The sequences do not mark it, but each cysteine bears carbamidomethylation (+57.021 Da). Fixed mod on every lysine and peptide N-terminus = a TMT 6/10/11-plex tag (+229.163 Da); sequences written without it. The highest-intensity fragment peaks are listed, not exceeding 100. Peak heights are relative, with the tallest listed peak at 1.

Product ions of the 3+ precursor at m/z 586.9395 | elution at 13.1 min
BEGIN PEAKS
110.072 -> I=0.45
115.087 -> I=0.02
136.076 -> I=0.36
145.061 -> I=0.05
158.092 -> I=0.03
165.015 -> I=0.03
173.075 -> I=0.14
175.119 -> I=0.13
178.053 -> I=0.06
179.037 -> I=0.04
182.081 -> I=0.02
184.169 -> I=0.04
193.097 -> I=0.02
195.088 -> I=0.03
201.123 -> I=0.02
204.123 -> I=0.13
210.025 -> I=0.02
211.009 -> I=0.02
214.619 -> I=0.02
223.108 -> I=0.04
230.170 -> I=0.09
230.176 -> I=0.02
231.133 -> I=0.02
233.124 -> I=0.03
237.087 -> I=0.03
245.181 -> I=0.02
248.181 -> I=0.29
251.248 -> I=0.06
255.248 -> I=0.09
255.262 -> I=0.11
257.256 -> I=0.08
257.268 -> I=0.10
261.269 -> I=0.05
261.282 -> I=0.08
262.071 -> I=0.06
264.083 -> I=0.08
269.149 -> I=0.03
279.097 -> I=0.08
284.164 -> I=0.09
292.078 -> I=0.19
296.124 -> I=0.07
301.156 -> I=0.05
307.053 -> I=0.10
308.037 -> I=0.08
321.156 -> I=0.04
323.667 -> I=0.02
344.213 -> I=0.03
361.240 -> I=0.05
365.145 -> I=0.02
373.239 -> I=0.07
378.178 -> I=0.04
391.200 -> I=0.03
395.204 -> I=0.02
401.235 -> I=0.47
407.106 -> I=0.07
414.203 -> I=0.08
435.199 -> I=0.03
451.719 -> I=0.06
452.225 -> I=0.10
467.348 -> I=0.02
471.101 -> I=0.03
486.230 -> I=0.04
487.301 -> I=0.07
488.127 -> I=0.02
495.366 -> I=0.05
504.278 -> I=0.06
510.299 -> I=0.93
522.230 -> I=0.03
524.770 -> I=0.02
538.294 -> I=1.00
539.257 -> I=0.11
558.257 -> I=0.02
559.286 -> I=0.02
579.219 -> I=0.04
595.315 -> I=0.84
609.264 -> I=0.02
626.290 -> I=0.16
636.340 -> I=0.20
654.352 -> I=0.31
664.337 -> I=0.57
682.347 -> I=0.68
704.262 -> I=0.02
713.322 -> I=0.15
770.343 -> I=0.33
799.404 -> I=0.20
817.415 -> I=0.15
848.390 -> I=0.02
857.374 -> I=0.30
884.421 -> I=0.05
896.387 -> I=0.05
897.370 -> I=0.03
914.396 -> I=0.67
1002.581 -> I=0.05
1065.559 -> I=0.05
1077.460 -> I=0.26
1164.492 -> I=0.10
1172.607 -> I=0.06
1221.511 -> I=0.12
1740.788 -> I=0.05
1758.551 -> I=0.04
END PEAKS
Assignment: GGGHGSYGSGSSSGGYR, probability 99%
Formula: C69[13C]4H108N23[15N]O27; Monoisotopic mass: 1757.7920 Da; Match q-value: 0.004; Termini: one end was not made by the enzyme; Stretches of unproven order: G1-G2, G15-Y16
Assigned peaks: y(1) 175.12; y(3) 395.20; y(4) 452.23; y(5) 539.26; y(6) 626.29; y(7) 713.32; y(8) 770.34; y(9) 857.37; y(10) 914.40; y(11) 1077.46; y(12) 1164.49; y(13) 1221.51; b(2) 344.21; b(3) 401.24; b(4) 538.29; b(5) 595.32; b(6) 682.35; b(8)^2+ 451.72; y(1)-NH3 158.09; y(2)-NH3 321.16; y(3)-NH3 378.18; y(4)-NH3 435.20; y(5)-NH3 522.23; y(6)-NH3 609.26; y(10)-H2O 896.39; y(10)-NH3 897.37; b(6)-H2O 664.34; b(7)-H2O^2+ 414.20; b(8)-H2O 884.42; b(9)-H2O^2+ 486.23; b(11)-H2O^2+ 558.26; a(3) 373.24; a(4) 510.30; a(6) 654.35; internal GS 145.06; internal GH 195.09; internal GSYG 365.15; Imm-H 110.07; Imm-Y 136.08; intact tag 230.17

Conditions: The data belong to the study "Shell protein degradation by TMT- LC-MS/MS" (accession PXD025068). Source species: Spondylus gaederopus. Sample conditions: material: shell powder; extract: intracrystalline proteins, acid-soluble and acid-insoluble matrix combined; treatment: artificial ageing by heating at 110 °C; tmt channels: heating times 0, 1, 2, 4, 8, 16, 24, 48, 96, 240 h plus blank. Enzymatic digestion was performed using trypsin. Data were collected on Q Exactive HF.